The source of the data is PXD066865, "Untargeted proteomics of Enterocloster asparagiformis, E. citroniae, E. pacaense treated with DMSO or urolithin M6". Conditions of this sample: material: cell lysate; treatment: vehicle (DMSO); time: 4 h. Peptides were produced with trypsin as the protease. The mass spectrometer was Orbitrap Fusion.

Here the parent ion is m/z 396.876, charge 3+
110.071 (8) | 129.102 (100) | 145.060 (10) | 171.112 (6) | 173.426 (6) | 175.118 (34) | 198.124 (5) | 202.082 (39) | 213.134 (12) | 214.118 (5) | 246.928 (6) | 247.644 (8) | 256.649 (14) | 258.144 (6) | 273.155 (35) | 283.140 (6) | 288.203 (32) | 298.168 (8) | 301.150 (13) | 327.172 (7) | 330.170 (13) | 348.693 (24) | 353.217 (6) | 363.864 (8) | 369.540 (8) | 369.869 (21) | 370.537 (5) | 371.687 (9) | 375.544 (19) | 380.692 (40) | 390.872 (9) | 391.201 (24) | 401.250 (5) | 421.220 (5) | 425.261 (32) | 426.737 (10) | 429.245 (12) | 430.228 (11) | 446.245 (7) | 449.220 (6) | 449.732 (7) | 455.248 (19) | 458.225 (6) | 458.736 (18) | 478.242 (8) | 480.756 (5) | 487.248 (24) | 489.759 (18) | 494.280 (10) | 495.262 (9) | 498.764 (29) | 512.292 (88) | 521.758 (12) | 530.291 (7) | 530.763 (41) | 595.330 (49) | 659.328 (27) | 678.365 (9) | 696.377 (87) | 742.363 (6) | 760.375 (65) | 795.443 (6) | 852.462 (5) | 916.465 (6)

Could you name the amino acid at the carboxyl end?
R, arginine.

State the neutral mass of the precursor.
From (m/z − 1.00728) × 3 we get 1187.606 Da.

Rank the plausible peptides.
KSGGVTM(ox)SHLR (almost certain, 99%)

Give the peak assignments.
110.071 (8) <imm(H)> | 129.102 (100) <none> | 145.060 (10) <int(SG)> | 171.112 (6) <none> | 173.426 (6) <none> | 175.118 (34) <y1> | 198.124 (5) <b2-H2O> | 202.082 (39) <int(SGG)> | 213.134 (12) <y3(2+)> | 214.118 (5) <int(GGV)> | 246.928 (6) <none> | 247.644 (8) <y4-H2O(2+)> | 256.649 (14) <y4(2+)> | 258.144 (6) <int(GVT)> | 273.155 (35) <b3> | 283.140 (6) <none> | 288.203 (32) <y2> | 298.168 (8) <y5-CH4SO(2+)> | 301.150 (13) <int(SGGV)> | 327.172 (7) <none> | 330.170 (13) <y5(2+)> | 348.693 (24) <y6-CH4SO(2+)> | 353.217 (6) <none> | 363.864 (8) <none> | 369.540 (8) <none> | 369.869 (21) <none> | 370.537 (5) <none> | 371.687 (9) <y6-H2O(2+)> | 375.544 (19) <precursor-CH4SO(3+)> | 380.692 (40) <y6(2+)> | 390.872 (9) <precursor-H2O(3+)> | 391.201 (24) <precursor-NH3(3+)> | 401.250 (5) <a5> | 421.220 (5) <y7-H2O(2+)> | 425.261 (32) <y3> | 426.737 (10) <y8-CH4SO(2+)> | 429.245 (12) <b5> | 430.228 (11) <y7(2+)> | 446.245 (7) <none> | 449.220 (6) <none> | 449.732 (7) <y8-H2O(2+)> | 455.248 (19) <y9-CH4SO(2+)> | 458.225 (6) <none> | 458.736 (18) <y8(2+)> | 478.242 (8) <y9-H2O(2+)> | 480.756 (5) <none> | 487.248 (24) <y9(2+)> | 489.759 (18) <none> | 494.280 (10) <y4-H2O> | 495.262 (9) <y4-NH3> | 498.764 (29) <y10-CH4SO(2+)> | 512.292 (88) <y4> | 521.758 (12) <y10-H2O(2+)> | 530.291 (7) <b6> | 530.763 (41) <y10(2+)> | 595.330 (49) <y5-CH4SO> | 659.328 (27) <y5> | 678.365 (9) <none> | 696.377 (87) <y6-CH4SO> | 742.363 (6) <y6-H2O> | 760.375 (65) <y6> | 795.443 (6) <y7-CH4SO> | 852.462 (5) <y8-CH4SO> | 916.465 (6) <y8>

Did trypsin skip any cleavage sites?
1 found, after K1.